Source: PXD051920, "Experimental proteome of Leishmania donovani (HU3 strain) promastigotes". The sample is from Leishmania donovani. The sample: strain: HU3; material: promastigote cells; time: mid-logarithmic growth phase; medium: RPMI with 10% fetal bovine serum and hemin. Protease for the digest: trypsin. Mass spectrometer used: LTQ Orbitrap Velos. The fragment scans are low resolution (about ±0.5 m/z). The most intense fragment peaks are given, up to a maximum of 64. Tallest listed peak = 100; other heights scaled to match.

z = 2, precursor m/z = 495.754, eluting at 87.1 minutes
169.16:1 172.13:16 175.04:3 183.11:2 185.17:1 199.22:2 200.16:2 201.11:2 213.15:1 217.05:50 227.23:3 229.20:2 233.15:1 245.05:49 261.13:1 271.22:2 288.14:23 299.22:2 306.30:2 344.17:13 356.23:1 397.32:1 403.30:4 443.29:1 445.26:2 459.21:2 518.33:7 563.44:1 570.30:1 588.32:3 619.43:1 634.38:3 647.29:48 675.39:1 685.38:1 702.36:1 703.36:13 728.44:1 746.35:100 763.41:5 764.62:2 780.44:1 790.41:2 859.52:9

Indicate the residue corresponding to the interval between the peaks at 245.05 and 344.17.
The separation is 99.12, consistent with valine (V) at residue mass 99.07.

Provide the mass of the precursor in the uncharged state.
989.493 Da, calculated as (m/z − 1.00728) × 2.

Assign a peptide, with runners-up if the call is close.
MLVEDDLR
Probability: 99%

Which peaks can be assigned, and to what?
175.04 -> y1, 217.05 -> a2, 227.23 -> b2-H2O, 245.05 -> b2, 271.22 -> y2-NH3, 288.14 -> y2, 344.17 -> b3, 403.30 -> y3, 518.33 -> y4, 588.32 -> b5, 647.29 -> y5, 703.36 -> b6, 746.35 -> y6, 859.52 -> y7